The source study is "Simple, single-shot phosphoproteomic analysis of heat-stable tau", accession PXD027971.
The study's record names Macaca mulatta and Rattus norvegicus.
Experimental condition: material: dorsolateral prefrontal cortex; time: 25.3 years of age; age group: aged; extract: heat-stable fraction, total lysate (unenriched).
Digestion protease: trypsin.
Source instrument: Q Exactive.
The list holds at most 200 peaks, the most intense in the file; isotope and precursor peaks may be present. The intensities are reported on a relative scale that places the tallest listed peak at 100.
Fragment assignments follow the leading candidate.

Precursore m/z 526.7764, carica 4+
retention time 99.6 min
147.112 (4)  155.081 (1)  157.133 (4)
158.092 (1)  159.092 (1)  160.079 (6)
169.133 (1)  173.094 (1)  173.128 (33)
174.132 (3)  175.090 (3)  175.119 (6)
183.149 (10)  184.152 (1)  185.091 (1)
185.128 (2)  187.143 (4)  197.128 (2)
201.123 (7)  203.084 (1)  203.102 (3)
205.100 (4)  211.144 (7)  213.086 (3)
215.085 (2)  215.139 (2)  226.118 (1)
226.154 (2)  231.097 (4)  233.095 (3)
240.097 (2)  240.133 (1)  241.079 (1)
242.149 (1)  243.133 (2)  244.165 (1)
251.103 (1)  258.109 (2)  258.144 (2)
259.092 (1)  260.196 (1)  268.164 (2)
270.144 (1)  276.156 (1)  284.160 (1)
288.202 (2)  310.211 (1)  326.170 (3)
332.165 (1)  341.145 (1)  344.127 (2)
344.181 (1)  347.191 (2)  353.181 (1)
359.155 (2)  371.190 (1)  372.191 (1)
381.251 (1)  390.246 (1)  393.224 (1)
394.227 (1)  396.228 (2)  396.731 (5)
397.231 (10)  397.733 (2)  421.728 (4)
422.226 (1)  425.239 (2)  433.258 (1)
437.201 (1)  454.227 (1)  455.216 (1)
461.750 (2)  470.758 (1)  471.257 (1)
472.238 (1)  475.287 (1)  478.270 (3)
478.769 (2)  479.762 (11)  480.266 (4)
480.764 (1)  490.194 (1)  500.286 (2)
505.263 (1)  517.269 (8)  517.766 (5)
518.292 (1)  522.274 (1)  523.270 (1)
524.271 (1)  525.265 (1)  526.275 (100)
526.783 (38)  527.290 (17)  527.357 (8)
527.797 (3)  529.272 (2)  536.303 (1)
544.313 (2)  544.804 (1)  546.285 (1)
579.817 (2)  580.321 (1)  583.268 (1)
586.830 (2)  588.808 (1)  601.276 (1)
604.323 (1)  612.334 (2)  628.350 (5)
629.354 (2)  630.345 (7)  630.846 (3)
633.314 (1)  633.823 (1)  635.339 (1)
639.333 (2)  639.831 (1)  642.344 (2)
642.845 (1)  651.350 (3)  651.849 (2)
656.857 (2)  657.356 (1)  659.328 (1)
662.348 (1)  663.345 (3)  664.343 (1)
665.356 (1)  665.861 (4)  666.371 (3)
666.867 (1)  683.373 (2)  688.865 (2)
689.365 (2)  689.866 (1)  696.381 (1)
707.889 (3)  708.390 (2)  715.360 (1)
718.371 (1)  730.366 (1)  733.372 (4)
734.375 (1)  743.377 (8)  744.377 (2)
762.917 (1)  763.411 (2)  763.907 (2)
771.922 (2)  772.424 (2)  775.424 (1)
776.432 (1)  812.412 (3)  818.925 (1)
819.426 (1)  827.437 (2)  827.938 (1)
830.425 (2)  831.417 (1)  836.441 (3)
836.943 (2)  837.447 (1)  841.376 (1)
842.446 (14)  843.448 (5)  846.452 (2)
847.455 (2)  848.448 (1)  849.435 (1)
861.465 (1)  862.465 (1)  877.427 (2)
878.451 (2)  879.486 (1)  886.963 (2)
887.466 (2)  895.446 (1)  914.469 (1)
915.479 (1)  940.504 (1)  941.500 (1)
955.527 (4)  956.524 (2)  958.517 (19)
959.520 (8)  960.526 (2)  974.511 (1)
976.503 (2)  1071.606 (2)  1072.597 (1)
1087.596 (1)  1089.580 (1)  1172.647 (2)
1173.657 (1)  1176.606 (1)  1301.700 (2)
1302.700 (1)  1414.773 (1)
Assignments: 147.112 y1; 173.128 a2; 174.132 a2 isotope; 201.123 b2; 258.144 y2-H2O; 276.156 y2; 326.170 int LET-H2O; 332.165 b3; 341.145 int TEQ-H2O; 344.181 int LET; 347.191 y3; 353.181 int EQL-H2O; 359.155 int TEQ; 371.190 int EQL; 470.758 y8-H2O++; 471.257 y8-H2O++ isotope; 472.238 int TEQL; 475.287 y4; 479.762 y8++; 480.266 y8++ isotope; 480.764 y8++ 2nd isotope; 490.194 int MTEQ; 522.274 parent-H2O++++; 536.303 y9++; 586.830 y10++; 604.323 y5; 612.334 int PKEEK; 642.344 y11-H2O++; 642.845 y11-H2O++ isotope; 651.350 y11++; 651.849 y11++ isotope; 683.373 int PKEEKA; 707.889 y12++; 708.390 y12++ isotope; 715.360 y6-H2O; 733.372 y6; 734.375 y6 isotope; 762.917 y13-H2O++; 763.411 y13-NH3++; 763.907 y13-NH3++ isotope; 771.922 y13++; 772.424 y13++ isotope; 827.437 y14-H2O++; 827.938 y14-H2O++ isotope; 836.441 y14++; 836.943 y14++ isotope; 837.447 y14++ 2nd isotope; 861.465 y7; 862.465 y7 isotope; 878.451 y15-NH3++; 886.963 y15++; 887.466 y15++ isotope; 940.504 y8-H2O; 941.500 y8-H2O isotope; 958.517 y8; 959.520 y8 isotope; 960.526 y8 2nd isotope; 1071.606 y9; 1172.647 y10; 1173.657 y10 isotope; 1301.700 y11; 1302.700 y11 isotope; 1414.773 y12
Call: SIMTEQLETIPKEEKAEK [99%]
PTMs: none; Monoisotopic mass: 2103.0769 Da; Error: -0.2 ppm; Matched intensity: 28%; Cleavages seen: 16 of 17; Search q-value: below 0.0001; Residues whose order the peaks leave open: S1-I2